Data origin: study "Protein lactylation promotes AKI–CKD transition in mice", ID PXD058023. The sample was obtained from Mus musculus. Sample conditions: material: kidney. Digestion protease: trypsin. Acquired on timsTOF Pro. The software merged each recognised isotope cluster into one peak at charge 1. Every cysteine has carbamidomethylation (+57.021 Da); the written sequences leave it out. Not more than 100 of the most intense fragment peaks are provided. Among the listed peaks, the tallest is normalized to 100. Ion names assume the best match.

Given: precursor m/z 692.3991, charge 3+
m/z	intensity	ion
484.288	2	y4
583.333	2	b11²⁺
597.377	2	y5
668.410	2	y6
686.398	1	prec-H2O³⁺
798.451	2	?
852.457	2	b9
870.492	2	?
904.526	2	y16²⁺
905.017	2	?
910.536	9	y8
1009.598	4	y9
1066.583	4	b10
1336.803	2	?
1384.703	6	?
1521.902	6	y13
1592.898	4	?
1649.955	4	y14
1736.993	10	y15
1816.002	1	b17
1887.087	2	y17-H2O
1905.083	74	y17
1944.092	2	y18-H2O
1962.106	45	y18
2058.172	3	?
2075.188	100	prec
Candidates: {"IGPASQGLQK[hydroxyisobutyryl]VLEALHSIK": "90%"}
Monoisotopic mass: 2074.1786 Da
Mass error: -1.5 ppm
Share of listed intensity explained: 93%
Source protein: Carbonic anhydrase 2 (Ca2, P00920)
Position in protein: 149-167
Protein's organism: Mus musculus
Residues whose order the peaks leave open: G7-Q9, L12-E13, H16-S17, I18-K19